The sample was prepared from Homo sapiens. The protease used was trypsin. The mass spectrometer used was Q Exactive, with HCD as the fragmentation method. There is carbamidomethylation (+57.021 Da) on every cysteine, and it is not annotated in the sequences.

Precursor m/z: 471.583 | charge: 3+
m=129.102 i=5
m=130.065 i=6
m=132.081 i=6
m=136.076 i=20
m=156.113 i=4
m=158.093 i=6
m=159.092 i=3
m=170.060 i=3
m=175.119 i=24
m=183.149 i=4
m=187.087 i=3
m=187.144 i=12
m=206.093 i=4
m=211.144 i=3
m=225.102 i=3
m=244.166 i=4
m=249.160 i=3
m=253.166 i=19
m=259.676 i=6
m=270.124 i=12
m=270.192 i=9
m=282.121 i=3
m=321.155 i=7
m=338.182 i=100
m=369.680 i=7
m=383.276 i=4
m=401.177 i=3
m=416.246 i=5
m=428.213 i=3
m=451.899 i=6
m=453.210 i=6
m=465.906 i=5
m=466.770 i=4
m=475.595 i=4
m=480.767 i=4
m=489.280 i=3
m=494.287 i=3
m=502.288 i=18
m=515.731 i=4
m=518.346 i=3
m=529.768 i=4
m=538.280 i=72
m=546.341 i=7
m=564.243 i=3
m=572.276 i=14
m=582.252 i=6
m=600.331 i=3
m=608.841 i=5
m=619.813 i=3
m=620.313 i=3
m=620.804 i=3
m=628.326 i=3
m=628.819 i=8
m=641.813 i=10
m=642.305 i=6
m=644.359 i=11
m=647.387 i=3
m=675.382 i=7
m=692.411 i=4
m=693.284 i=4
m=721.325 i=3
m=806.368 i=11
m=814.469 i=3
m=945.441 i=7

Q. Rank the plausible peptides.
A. IRLYEREDYR
Estimated confidence: almost certain

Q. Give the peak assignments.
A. 338.18: y(2) | 538.28: b(8)^2+ | 175.12: y(1) | 136.08: immonium Y | 253.17: b(2)-NH3 | 572.28: y(8)^2+ | 641.81: y(9)-NH3^2+ | 270.19: b(2) | 546.34: b(4) | 369.68: y(5)^2+ | 675.38: b(5) | 321.16: y(2)-NH3 | 582.25: y(4) | 158.09: y(1)-NH3 | 453.21: y(3) | 465.91: precursor-NH3^3+ | 416.25: b(6)^2+ | 515.73: y(7)^2+ | 480.77: b(7)^2+ | 529.77: b(8)-NH3^2+ | 383.28: b(3) | 401.18: int. RED | 620.31: b(9)^2+ 13C | 619.81: b(9)^2+ | 647.39: a(5) | 518.35: a(4) | 564.24: y(4)-H2O | 721.33: y(5)-NH3

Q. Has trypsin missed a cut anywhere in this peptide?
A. Missed cleavages: 2; C-terminal to R2 and R6.

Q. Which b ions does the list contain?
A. b2, b3, b4, b5, b6, b7, b8 and b9.

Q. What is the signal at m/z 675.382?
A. Identity of m/z 675.382: b(5) - the first 5 residues (IRLYE), charge 1+.

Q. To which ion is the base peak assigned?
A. m/z 338.182 corresponds to y(2), i.e. the last 2 residues (YR), charge 1+.